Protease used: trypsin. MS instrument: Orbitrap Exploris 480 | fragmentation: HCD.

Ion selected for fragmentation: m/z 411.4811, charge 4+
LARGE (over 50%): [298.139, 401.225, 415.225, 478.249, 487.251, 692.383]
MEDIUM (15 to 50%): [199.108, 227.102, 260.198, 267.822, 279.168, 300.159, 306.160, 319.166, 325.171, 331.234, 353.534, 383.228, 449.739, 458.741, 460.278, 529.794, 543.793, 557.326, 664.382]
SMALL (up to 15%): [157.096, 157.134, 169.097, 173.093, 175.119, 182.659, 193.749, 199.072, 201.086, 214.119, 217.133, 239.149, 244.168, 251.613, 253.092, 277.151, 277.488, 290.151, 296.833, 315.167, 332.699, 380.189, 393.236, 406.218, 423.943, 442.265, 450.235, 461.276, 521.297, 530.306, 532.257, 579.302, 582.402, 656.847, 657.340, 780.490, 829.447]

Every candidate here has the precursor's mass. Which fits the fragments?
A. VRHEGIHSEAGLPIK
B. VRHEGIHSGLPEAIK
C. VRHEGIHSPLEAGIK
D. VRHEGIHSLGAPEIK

B. Per candidate, the matched b and y ions number 10 for A, 18 for B, 10 for C and 13 for D.

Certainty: 99%
Annotated peaks: {"internal EA-28": 173.093, "internal PE-28": 199.108, "internal EA": 201.086, "internal PE": 227.102, "b2-17": 239.149, "y2": 260.198, "b7(3+)": 277.151, "y5(2+)": 279.168, "b5(2+)": 290.151, "internal PEA": 298.139, "b8(3+)": 306.160, "b9(3+)": 325.171, "y3": 331.234, "b3": 393.236, "b7-18(2+)": 406.218, "b7(2+)": 415.225, "y4-18": 442.265, "b8-18(2+)": 449.739, "b8-17(2+)": 450.235, "b8(2+)": 458.741, "y4": 460.278, "b9-18(2+)": 478.249, "b9(2+)": 487.251, "b10(2+)": 543.793, "y5": 557.326, "b5": 579.302, "b12(2+)": 656.847, "b6": 692.383, "b7": 829.447}